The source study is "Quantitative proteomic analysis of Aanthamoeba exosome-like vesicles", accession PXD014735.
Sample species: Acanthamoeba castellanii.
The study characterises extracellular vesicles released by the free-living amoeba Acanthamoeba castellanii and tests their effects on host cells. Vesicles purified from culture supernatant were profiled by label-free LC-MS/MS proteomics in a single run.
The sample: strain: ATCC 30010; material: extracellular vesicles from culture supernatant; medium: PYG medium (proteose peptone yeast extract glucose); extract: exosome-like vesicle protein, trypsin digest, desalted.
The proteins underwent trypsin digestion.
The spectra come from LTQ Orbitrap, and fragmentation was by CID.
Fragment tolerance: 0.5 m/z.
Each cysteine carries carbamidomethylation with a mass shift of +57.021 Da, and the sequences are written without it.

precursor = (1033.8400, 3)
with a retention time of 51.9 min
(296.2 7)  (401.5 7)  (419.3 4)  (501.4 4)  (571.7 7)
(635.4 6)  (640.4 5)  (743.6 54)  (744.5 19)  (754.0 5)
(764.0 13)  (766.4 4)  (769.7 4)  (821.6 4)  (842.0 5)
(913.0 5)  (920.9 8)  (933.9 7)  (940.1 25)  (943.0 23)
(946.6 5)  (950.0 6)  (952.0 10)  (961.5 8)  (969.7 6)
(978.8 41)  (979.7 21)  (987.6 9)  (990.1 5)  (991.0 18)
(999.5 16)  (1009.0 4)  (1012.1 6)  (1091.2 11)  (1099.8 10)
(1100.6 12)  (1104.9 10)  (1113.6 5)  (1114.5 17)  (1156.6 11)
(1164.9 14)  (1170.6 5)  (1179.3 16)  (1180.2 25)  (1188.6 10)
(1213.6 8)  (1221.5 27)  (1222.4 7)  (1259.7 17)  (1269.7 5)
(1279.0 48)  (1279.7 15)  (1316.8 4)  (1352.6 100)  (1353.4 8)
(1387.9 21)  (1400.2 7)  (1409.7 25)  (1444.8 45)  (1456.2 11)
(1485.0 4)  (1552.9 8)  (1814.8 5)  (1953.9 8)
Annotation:
743.6,y6+
987.6,y8+
1188.6,y10+
1259.7,y11+
1387.9,y13+
842.0,y16++
950.0,y18++
978.8,y19++
1099.8,y21++
1221.5,y23++
1279.0,y24++
1352.6,y25++
920.9,b18++
1113.6,b22++
1179.3,b23++
501.4,y4-NH3+
754.0,y14-H2O++
1269.7,y24-H2O++
1485.0,y28-H2O++
1104.9,b22-H2O++
744.5,y6+ 13C
Candidate: LVALFDNEEIGSESAHGAASNLMPQTIER (0.99)
Modifications: none
Chemical formula: C132H211N37O47S
Monoisotopic mass: 3098.4979 Da
Intensity explained: 48%
Backbone bonds with an ion: 13 of 28
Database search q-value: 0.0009
Neutral mass: 3098.498 Da